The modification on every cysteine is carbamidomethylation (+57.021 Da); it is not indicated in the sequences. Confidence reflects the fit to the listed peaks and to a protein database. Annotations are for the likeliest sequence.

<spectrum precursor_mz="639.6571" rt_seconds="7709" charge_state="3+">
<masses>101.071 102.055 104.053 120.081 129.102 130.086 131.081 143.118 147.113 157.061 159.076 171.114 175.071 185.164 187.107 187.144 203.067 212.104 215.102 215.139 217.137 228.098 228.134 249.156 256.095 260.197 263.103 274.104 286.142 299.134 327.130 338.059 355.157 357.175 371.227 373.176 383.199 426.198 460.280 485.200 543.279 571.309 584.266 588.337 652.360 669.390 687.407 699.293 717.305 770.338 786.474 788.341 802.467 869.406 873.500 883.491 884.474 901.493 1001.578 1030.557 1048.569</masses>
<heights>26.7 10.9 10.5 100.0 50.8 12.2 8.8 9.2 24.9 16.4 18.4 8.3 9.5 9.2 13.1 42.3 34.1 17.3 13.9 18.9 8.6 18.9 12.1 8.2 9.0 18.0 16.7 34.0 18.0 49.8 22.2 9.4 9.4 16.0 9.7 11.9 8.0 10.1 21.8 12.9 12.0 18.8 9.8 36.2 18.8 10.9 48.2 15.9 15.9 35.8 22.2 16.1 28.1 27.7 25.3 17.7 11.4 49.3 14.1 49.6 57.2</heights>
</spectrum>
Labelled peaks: nothing assigned
Call: no confident match

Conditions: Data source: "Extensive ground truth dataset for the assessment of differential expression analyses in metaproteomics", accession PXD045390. The proteins were cleaved with trypsin. Acquisition: HCD on Orbitrap Exploris 480.